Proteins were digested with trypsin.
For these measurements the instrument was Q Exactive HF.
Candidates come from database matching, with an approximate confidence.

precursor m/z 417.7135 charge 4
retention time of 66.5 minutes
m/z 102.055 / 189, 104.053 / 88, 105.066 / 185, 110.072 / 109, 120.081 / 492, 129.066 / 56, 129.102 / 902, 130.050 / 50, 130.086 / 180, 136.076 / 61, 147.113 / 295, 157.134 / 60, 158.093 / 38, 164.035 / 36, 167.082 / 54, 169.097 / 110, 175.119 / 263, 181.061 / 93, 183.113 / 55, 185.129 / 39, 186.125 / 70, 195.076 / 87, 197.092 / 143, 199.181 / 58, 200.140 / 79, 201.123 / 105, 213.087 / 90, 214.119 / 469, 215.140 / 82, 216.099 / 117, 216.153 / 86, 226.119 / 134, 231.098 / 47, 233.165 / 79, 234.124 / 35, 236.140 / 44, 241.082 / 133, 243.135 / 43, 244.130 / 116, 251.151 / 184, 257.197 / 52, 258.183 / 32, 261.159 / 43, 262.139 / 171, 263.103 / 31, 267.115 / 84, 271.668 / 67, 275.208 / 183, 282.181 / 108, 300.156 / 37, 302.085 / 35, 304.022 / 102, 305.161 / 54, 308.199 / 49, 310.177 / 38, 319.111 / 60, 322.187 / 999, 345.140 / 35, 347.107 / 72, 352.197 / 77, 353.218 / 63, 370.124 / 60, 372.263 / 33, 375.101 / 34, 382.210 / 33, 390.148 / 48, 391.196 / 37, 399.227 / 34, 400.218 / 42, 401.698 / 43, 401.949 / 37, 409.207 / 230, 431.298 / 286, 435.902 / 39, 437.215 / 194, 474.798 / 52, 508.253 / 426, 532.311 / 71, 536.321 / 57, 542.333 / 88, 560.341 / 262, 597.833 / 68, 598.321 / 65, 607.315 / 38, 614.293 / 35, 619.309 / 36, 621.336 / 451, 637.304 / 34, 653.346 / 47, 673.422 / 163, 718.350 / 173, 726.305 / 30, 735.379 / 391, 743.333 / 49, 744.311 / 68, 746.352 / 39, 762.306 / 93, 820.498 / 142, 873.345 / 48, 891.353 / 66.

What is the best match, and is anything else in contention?
SQEEMDKFLEGVKK
Reliability: 99%
Other candidates: none close

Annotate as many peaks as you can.
Imm-E = 102.055 | Imm-M = 104.053 | Imm-F = 120.081 | y1-H2O = 129.102 | y1-NH3 = 130.086 | y1 = 147.113 | b2 = 216.099 | y4++ = 216.153 | y2-H2O = 257.197 | y2-NH3 = 258.183 | y5-H2O++ = 271.668 | y2 = 275.208 | LEG internal = 300.156 | b3 = 345.140 | DKF internal = 391.196 | LEGV internal = 399.227 | y4 = 431.298 | y8++ = 474.798 | y9++ = 532.311 | y5-H2O = 542.333 | y5 = 560.341 | y10++ = 597.833 | y11-H2O++ = 653.346 | y6 = 673.422 | y7 = 820.498
Probably mixed in: VNIADFR [z=2] - y1 = 175.119 | b2 = 214.119 | y2 = 322.187 | y3 = 437.215 | y4 = 508.253 | y5 = 621.336 | y6 = 735.379